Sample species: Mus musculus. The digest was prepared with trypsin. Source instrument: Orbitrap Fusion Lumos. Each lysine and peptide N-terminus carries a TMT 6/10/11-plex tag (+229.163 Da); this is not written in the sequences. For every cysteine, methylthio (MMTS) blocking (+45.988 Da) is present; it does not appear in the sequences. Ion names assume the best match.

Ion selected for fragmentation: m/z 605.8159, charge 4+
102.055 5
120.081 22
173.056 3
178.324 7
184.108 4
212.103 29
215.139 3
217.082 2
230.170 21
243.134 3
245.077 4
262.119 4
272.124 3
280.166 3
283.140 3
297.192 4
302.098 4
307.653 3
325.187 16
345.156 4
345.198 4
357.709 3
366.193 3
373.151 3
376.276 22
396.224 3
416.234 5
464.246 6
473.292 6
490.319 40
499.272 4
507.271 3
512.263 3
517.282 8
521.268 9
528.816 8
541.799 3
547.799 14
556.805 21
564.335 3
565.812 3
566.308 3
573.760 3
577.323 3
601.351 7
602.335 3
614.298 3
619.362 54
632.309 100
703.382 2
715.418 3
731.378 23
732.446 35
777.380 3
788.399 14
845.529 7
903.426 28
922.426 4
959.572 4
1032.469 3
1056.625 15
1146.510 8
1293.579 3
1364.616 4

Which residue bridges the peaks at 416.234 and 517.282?
That is a gap of 101.048, so it matches threonine (T) (residue mass 101.048).

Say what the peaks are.
y1 +K 376.276, y2 +N 490.319, y3 +E 619.362, y4 +L 732.446, y5 +I 845.529, y6 +N 959.572, y7 +P 1056.625, y7²⁺ 528.816, y8²⁺ +A 564.335, b1 +D 345.198, b2 +A 416.234, b3 +T 517.282, b4 +N[+0.9840] 632.309, b5 +V 731.378, b6 +G 788.399, b7 +D 903.426, b8 +E 1032.469, b10 +GG 1146.510, b11 +F 1293.579, b12 +A 1364.616, y2-NH3 473.292, y3-H2O 601.351, y3-NH3 602.335, y4-NH3 715.418, b3-H2O 499.272, b4-H2O 614.298, a5 703.382, GD internal 173.056, PN-CO internal 184.108, PN internal 212.103, LE-CO internal 215.139, TN[+0.9840] internal 217.082, LE internal 243.134, DE internal 245.077, GGF internal 262.119, N[+0.9840]VG internal 272.124, APN internal 283.140, GDE internal 302.098, PNI internal 325.187, APNI internal 396.224, imm. E 102.055, imm. F 120.081, whole tag 230.170

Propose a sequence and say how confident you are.
DATN[+0.9840]VGDEGGFAPNILENK [99%]